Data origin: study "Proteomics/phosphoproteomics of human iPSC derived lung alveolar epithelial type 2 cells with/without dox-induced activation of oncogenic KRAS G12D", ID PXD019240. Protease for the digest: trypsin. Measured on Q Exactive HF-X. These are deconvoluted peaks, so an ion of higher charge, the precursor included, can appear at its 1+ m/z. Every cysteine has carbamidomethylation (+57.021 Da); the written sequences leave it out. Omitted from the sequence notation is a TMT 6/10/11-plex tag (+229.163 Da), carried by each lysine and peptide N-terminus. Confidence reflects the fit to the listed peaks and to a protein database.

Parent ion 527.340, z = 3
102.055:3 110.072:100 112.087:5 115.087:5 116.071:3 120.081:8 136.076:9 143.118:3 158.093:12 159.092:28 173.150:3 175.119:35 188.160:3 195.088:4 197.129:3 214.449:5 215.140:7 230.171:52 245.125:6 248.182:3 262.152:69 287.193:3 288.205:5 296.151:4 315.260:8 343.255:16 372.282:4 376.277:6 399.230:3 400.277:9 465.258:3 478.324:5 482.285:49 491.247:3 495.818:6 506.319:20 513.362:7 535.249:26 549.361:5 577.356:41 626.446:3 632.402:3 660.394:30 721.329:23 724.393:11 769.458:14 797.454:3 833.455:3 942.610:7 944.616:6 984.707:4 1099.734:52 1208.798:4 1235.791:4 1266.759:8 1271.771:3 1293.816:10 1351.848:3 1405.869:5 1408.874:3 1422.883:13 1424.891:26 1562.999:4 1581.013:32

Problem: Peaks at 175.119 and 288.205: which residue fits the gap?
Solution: Difference 113.086, in line with leucine or isoleucine (L/I) (residue mass 113.084).

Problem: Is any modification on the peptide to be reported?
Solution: No, none to report.

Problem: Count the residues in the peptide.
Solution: 10 residues.

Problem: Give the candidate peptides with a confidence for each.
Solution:
1. GLILKDHGIR (0.99)

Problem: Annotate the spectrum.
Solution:
mz,ion
110.07,Imm-H
230.17,whole tag
482.29,y4
175.12,y1
158.09,y1-NH3
1293.82,y9
400.28,b2
513.36,b3
112.09,Imm-R-NH3
288.21,y2
1235.79,b7
372.28,a2
465.26,y4-NH3
626.45,b4
287.19,b1